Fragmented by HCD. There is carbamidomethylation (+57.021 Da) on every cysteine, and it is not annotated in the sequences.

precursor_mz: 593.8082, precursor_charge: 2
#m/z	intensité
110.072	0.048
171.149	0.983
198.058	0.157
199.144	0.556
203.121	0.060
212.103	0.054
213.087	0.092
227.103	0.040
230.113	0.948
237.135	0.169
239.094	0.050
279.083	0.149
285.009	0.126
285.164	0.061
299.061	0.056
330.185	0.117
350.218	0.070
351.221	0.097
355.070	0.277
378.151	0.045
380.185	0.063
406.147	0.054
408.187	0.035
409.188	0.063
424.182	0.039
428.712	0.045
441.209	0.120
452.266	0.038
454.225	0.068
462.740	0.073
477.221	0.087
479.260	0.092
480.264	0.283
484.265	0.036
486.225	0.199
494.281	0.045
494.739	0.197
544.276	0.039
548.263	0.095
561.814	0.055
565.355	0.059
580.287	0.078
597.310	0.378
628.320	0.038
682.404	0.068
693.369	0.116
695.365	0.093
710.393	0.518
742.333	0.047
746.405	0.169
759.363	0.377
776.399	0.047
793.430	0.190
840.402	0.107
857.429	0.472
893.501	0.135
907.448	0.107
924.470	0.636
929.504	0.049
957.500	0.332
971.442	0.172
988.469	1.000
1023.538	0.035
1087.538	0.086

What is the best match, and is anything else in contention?
VVMM[Oxidation]IRPNPN
Conf.: very strong

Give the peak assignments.
- a2, 171.149
- b2, 199.144
- y2-H2O, 212.103
- y2-NH3, 213.087
- y2, 230.113
- MM[Oxidation] internal, 279.083
- b3, 330.185
- VMM[Oxidation] internal, 378.151
- y4-NH3, 424.182
- y4, 441.209
- y8-CH4SO(2+), 462.740
- b4, 477.221
- y8-NH3(2+), 486.225
- y8(2+), 494.739
- y9(2+), 544.276
- y5-NH3, 580.287
- y5, 597.310
- b6-CH4SO, 682.404
- y6-NH3, 693.369
- y6, 710.393
- b6, 746.405
- y7-CH4SO, 793.430
- y7-NH3, 840.402
- y7, 857.429
- b8-CH4SO, 893.501
- y8-CH4SO, 924.470
- a8, 929.504
- b8, 957.500
- y8-NH3, 971.442
- y8, 988.469
- y9-CH4SO, 1023.538
- y9, 1087.538

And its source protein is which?
Angiopoietin-related protein 2 (ANGPTL2, Q9UKU9), residues 481 to 490.

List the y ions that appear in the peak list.
y2, y4, y5, y6, y7, y8 and y9.